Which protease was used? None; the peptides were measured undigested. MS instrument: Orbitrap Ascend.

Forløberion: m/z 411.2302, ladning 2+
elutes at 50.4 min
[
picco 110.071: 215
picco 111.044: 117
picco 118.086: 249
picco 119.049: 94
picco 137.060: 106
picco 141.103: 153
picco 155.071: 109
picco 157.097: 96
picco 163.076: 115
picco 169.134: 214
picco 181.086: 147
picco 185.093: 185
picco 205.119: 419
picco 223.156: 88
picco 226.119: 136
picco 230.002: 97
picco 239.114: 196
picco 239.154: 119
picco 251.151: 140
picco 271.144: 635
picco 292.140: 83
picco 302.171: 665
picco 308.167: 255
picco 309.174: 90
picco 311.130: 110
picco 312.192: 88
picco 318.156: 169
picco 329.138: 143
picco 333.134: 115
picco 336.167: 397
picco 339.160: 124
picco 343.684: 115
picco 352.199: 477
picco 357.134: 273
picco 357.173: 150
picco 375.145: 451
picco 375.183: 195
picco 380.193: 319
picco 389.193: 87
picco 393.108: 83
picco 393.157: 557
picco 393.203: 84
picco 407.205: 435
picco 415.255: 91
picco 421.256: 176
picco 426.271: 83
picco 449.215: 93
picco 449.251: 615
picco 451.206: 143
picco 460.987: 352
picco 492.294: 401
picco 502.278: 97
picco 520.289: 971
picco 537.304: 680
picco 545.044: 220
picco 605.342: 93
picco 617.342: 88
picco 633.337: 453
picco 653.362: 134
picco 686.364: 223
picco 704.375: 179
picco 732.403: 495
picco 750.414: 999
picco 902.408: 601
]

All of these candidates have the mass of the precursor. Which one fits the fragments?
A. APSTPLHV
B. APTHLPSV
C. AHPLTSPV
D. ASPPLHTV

APTHLPSV, choice B. Matches (b and y ions) = 5 for A, 11 for B, 5 for C and 4 for D.

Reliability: secure
Peak assignments:
110.071 → Imm-H
118.086 → y1
141.103 → a2
205.119 → y2
302.171 → y3
309.174 → b6²⁺
318.156 → internal PTH-H2O
336.167 → internal PTH
343.684 → b7-H2O²⁺
352.199 → internal THL
389.193 → b4-H2O
407.205 → b4
415.255 → y4
449.251 → internal PTHL
492.294 → a5
502.278 → b5-H2O
520.289 → b5
617.342 → b6
633.337 → internal PTHLPS
653.362 → y6
686.364 → b7-H2O
704.375 → b7
732.403 → y7-H2O
750.414 → y7